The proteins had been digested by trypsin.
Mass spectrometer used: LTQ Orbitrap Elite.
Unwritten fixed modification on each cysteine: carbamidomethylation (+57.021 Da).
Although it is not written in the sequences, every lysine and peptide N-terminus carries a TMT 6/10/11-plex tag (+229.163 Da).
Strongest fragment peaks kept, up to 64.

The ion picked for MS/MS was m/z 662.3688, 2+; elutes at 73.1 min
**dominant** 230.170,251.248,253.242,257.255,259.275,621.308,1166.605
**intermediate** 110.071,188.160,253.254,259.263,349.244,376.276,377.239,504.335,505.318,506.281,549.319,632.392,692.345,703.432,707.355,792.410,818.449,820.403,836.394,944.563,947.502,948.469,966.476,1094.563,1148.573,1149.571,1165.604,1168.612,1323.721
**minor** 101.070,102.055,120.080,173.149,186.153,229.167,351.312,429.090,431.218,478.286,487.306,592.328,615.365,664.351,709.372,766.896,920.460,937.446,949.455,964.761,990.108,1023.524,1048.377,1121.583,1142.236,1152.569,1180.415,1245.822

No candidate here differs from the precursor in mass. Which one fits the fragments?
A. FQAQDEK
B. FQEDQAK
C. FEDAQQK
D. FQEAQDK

Answer: C
Counting the matched b and y ions gives 5 for A, 4 for B, 12 for C and 4 for D.

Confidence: very high
Peak labels:
  230.17 tag ion
  621.31 b3
  376.28 y1
  820.40 b5
  692.35 b4
  703.43 y4
  504.34 y2
  792.41 a5
  349.24 a1
  947.50 y6
  377.24 b1
  506.28 b2
  632.39 y3
  948.47 b6
  818.45 y5
  615.37 y3-NH3
  478.29 a2
  101.07 Q immonium
  120.08 F immonium
  664.35 a4
  487.31 y2-NH3
  102.06 E immonium